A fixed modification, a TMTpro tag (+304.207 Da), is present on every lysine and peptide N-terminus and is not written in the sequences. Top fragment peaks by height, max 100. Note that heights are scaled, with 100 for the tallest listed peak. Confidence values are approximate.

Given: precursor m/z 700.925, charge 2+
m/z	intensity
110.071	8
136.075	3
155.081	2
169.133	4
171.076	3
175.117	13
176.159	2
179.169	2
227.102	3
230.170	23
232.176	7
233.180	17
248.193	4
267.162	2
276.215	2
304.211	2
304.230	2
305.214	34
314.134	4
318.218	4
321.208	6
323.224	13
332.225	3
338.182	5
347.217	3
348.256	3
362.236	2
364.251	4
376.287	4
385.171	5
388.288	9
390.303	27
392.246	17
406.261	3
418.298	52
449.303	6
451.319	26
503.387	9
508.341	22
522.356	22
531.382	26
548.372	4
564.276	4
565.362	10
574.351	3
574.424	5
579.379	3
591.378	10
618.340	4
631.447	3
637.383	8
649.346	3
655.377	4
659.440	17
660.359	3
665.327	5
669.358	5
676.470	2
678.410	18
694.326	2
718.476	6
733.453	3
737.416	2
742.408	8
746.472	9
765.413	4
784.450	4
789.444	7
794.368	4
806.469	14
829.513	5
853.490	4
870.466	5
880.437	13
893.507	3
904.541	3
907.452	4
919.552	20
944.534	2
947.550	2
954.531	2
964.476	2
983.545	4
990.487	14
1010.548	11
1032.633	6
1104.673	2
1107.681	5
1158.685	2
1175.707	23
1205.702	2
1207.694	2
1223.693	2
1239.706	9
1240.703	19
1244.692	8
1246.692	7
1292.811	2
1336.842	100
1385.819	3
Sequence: IIQSM(+15.99)GK
Chance of being right: 0.99
PTMs: oxidation on M5; Molecular formula: C49[13C]14H111N11[15N]4O17S; Monoisotopic mass: 1399.8354 Da; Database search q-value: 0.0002; Neutral mass: 1399.835 Da
Identified fragments:
451.32	y1
508.34	y2
655.38	y3
742.41	y4
870.47	y5
983.55	y6
418.30	b1
531.38	b2
659.44	b3
746.47	b4
893.51	b5
591.38	y3-CH4SO
678.41	y4-CH4SO
806.47	y5-CH4SO
919.55	y6-CH4SO
829.51	b5-CH4SO
390.30	a1
503.39	a2
631.45	a3
718.48	a4
305.21	cleaved tag

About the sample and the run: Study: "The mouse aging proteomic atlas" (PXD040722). The sample was sourced from Mus musculus. Sample details: strain: C57BL/6J; genotype: wild type; mixed in run: ages 6, 15, 24 and 30 months. The peptides come from proteins digested with trypsin. Mass spectrometer: Orbitrap Fusion Lumos.